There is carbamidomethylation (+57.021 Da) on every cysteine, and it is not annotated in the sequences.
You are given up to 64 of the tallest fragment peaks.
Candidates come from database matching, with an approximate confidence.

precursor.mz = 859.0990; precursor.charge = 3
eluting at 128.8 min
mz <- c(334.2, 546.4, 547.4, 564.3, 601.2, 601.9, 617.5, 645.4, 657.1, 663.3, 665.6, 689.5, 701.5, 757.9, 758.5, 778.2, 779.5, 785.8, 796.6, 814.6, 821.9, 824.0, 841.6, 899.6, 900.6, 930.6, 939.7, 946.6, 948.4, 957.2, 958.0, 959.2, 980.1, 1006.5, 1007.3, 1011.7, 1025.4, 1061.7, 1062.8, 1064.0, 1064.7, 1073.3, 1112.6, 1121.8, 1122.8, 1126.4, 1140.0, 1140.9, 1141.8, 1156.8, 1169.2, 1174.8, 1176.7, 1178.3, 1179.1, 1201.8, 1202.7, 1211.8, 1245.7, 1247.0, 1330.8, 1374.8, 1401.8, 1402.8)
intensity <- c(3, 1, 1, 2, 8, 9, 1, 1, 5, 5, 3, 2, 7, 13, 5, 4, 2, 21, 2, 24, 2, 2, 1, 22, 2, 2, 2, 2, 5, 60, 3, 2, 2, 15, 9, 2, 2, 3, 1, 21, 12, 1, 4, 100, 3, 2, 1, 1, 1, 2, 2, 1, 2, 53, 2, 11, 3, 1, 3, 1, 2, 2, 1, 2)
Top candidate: GYLDDVDGLIIAEPTGSGIYYAHK(+8.01) (0.99)
Modified residues: a heavy SILAC label on K24
Formula: C111[13C]6H175N25[15N]2O38
Theoretical neutral mass: 2574.2733 Da
Precursor mass error: +0.7 ppm
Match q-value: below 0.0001
Source protein: Probable succinyl-diaminopimelate desuccinylase (dapE, Q931I4)
Location: 153-176
Organism: Staphylococcus aureus
Neutral mass: 2574.275 Da
Marked peaks:
y5	689.5
y11	1201.8
y12	1330.8
y13(2+)	701.5
y14(2+)	757.9
y15(2+)	814.6
y17(2+)	899.6
y18(2+)	957.2
y19(2+)	1006.5
y20(2+)	1064.0
y21(2+)	1121.8
y22(2+)	1178.3
y22(3+)	785.8
b3	334.2
b6	663.3
b9	948.4
b10	1061.7
b12	1245.7
b13	1374.8
b20(2+)	1025.4
y12-H2O(2+)	657.1
y21-H2O(2+)	1112.6
b10 isotope	1062.8
y11 isotope	1202.7

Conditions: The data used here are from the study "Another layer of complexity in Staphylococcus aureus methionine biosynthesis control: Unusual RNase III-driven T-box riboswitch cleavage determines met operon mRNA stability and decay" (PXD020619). Sample: Staphylococcus aureus subsp. aureus str. Newman. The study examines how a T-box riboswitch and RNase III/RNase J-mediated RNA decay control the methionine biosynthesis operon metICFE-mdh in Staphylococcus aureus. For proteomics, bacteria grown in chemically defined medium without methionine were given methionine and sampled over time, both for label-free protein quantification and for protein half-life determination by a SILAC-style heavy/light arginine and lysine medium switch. Digestion enzyme: trypsin. The experiment used CID for fragmentation. Low-resolution MS/MS; allow 0.5 m/z on fragment masses.